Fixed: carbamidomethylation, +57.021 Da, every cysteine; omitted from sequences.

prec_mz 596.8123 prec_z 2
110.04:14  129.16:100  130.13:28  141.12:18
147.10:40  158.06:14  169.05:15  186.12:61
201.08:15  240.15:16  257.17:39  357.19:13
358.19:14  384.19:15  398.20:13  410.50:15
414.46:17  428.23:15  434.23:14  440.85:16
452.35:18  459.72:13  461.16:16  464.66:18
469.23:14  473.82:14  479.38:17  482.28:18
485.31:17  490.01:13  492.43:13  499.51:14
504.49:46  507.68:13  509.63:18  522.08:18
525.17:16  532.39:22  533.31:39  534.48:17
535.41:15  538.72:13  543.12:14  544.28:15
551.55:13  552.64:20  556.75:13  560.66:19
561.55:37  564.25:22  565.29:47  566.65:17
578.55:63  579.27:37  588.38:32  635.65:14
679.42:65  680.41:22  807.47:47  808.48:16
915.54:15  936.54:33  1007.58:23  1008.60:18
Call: ANAEKTSGSSIK (0.99)
Modified residues: none
Explained intensity: 42%
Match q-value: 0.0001
From protein: ATP synthase F(1) complex subunit epsilon, mitochondrial (Atp5f1e, P56382)
Position in protein: 33-44
Species: Mus musculus
Residues the ladder does not order: T6-G8, S9-I11
Matched peaks:
  147.10 y1
  434.23 y4
  679.42 y7
  807.47 y8
  936.54 y9
  1007.58 y10
  504.49 y10²⁺
  561.55 y11²⁺
  186.12 b2
  257.17 b3
  129.16 y1-H2O
  169.05 b2-NH3
  240.15 b3-NH3
  915.54 b10-H2O
  158.06 a2
  358.19 a4
  680.41 y7 iso1
  808.48 y8 iso1
  1008.60 y10 iso1

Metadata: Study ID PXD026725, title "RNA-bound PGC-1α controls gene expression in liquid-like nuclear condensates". The sample was obtained from Mus musculus. Proteins were cut into peptides with trypsin. Fragments were measured at unit resolution, so match them within 0.5 m/z.